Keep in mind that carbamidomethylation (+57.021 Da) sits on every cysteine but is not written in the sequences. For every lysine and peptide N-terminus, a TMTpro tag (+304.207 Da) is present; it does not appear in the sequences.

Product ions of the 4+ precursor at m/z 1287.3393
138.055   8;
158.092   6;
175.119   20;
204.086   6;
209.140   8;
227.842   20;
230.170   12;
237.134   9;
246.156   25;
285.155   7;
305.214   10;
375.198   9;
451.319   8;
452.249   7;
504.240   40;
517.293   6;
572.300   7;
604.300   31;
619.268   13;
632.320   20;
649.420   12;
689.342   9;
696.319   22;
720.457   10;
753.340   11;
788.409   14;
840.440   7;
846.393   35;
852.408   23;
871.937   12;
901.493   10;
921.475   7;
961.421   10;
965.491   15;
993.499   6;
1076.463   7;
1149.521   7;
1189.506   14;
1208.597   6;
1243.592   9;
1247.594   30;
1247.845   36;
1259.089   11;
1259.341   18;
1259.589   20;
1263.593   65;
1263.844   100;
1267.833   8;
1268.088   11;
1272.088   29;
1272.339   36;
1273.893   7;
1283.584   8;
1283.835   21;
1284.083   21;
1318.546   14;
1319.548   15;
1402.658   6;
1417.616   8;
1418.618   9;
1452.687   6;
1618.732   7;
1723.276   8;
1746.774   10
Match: M(+15.99)ENGVLGNALEGVHVEEEEGEKT(+79.97)EDESLVENNDNIDEEAR
ID confidence: 0.70
Alternatives: M(+15.99)ENGVLGNALEGVHVEEEEGEKTEDES(+79.97)LVENNDNIDEEAR 0.20
The doubt is over which residue is modified.
Protein: Nuclear autoantigenic sperm protein (NASP, P49321)
Location: 101-140
Fragment assignments (best match): y1-17 158.09; y1 175.12; y2 246.16; int. LGN 285.16; whole tag 305.21; y3 375.20; b1 452.25; y4 504.24; b2-64 517.29; y5 619.27; y7 846.39; y8 961.42; y10 1189.51; b21-17^2 1263.59; b21^2 1272.09; y11 1318.55; y11 iso1 1319.55; y12 1417.62; y12 iso1 1418.62; y15 1746.77

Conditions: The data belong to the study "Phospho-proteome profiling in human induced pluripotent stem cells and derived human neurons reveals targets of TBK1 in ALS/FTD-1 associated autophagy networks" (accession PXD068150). Sample source (organism): Homo sapiens. The protease used was trypsin. Ions fragmented via HCD.